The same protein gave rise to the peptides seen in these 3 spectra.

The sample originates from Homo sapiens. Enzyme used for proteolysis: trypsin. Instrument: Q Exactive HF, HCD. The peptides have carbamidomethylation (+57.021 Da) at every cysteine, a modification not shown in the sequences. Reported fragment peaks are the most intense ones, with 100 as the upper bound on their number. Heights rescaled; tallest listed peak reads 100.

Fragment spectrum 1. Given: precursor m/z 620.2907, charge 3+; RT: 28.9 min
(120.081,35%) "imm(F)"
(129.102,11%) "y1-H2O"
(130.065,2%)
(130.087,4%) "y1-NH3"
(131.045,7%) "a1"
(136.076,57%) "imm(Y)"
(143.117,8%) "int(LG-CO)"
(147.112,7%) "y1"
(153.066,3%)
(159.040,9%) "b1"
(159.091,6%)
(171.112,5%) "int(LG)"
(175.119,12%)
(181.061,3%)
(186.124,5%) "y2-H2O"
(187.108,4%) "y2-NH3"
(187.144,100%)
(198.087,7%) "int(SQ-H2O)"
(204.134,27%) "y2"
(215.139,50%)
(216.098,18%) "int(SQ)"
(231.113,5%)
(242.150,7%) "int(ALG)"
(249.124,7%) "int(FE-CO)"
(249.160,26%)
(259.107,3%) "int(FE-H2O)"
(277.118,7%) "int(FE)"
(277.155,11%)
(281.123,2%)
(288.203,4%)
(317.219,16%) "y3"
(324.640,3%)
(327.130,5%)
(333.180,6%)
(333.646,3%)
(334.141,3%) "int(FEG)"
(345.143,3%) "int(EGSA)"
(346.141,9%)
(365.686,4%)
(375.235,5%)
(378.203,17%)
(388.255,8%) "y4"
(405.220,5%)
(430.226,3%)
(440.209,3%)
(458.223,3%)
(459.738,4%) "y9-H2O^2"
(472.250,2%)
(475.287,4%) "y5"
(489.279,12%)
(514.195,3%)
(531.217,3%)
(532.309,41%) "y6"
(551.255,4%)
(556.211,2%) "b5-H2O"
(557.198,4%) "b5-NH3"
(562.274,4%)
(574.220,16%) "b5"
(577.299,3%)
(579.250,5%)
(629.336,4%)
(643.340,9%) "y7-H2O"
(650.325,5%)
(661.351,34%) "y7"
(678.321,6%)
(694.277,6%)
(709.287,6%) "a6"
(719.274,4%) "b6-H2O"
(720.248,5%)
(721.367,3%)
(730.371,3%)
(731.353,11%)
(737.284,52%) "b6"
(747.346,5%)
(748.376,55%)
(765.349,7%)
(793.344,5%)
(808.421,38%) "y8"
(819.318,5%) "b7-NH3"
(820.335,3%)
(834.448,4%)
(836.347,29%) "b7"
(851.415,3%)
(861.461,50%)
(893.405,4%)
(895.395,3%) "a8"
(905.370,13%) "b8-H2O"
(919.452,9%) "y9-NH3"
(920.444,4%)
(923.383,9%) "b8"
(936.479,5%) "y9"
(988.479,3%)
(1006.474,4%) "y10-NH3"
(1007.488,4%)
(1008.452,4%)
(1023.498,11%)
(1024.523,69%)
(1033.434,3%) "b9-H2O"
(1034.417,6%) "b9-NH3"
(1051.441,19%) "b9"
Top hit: [+43.0058]-DSGRDYVSQFEGSALGK - 85%

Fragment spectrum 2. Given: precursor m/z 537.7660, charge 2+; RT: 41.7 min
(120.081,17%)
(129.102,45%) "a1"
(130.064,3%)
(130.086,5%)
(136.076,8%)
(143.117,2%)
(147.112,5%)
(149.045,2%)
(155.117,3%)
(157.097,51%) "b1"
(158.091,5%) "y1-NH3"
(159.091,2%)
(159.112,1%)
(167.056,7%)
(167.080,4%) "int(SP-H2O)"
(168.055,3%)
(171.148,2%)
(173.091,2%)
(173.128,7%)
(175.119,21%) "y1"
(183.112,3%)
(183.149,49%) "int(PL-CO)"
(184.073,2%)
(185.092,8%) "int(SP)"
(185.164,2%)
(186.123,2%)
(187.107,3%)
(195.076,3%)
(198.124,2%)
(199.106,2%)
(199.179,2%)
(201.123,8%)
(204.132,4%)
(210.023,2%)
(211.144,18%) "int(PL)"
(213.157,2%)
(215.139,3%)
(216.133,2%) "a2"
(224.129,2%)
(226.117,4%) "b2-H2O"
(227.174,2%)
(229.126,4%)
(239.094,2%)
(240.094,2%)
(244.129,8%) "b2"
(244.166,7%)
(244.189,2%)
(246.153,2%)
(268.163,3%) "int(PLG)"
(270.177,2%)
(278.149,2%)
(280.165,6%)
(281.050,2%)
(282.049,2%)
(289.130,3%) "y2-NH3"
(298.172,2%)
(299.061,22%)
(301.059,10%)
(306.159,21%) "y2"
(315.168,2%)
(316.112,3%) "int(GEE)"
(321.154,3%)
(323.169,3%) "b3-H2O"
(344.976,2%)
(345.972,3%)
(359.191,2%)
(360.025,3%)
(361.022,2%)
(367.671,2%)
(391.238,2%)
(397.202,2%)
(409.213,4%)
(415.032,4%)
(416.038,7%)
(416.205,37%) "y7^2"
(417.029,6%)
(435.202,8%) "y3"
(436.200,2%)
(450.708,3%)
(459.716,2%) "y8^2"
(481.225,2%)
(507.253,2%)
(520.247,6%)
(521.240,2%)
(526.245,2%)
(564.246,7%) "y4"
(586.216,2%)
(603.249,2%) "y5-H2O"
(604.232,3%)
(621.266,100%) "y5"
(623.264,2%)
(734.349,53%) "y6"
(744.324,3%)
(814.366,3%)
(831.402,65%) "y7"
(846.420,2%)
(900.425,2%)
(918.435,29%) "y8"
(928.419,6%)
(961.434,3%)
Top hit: [+43.0058]-LSPLGEEMR - 90%

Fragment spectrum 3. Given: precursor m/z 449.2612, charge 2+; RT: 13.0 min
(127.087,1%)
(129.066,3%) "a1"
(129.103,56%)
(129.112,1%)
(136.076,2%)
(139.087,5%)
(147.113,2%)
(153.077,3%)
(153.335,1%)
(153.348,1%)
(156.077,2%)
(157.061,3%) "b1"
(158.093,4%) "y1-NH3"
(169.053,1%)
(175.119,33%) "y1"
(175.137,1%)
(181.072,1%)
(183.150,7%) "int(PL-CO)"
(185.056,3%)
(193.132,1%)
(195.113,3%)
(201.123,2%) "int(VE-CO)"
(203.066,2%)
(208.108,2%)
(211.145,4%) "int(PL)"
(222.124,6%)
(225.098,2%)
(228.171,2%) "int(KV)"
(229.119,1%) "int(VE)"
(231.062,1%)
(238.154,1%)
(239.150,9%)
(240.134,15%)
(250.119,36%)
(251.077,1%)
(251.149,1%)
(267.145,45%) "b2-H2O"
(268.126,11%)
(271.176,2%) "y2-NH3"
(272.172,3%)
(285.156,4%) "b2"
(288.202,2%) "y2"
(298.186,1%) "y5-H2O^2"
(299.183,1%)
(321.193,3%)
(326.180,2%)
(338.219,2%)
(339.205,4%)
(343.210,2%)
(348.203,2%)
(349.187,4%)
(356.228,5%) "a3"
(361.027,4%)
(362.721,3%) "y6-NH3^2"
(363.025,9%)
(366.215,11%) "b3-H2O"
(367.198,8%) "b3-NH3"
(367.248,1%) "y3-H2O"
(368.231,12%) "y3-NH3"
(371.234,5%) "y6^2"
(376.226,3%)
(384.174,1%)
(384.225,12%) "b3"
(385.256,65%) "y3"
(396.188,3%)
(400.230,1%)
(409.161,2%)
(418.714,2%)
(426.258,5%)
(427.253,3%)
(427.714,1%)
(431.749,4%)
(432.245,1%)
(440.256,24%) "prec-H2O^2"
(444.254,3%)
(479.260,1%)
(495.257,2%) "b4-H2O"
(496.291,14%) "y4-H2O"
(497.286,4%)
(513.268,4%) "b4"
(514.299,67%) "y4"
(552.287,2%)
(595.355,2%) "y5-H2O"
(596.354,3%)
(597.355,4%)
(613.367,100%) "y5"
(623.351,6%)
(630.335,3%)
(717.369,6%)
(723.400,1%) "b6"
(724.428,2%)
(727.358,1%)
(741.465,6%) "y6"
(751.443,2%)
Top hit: [+27.9949]-QKVEPLR - 90%

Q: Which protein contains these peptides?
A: Apolipoprotein A-I (APOA1, P02647).

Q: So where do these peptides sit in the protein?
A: DSGRDYVSQFEGSALGK (48-64), QKVEPLR (141-147), LSPLGEEMR (165-173).

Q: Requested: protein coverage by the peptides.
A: Residue count: 33 covered of 267 total (12%).